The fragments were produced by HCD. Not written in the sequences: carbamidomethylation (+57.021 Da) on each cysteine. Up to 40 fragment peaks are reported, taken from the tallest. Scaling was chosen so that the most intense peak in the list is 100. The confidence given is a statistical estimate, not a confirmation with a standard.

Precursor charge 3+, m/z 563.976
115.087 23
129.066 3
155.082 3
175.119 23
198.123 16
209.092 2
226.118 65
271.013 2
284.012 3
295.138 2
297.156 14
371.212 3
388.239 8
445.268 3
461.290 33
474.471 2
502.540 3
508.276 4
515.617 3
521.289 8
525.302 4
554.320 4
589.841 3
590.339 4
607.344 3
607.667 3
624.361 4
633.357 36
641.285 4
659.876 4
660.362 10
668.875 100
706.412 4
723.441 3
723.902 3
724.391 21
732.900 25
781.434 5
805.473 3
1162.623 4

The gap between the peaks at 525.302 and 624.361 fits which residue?
Subtraction gives 99.059, which matches the residue mass of valine (V) (99.068).

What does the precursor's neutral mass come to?
Subtract 1.00728 from the m/z and multiply the result by 3: 1688.906 Da.

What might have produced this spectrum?
GAPQASAADVVVVHGRR [very high]

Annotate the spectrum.
y13^2+ (668.875), b3 (226.118), y12^2+ (633.357), y8^2+ (461.290), y14^2+ (732.900), y1 (175.119), y14-NH3^2+ (724.391), a3 (198.123), internal APQ (297.156), y13-NH3^2+ (660.362), y15^3+ (521.289), y3 (388.239), y15^2+ (781.434), y6-NH3 (706.412), y10^2+ (554.320), y5 (624.361), y4 (525.302), y13-H2O^2+ (659.876), y11^2+ M+1 (590.339), y4-NH3 (508.276), y7-NH3 (805.473), y5-NH3 (607.344), y14-H2O^2+ (723.902), y3-NH3 (371.212), y6 (723.441), b2 (129.066), y11^2+ (589.841)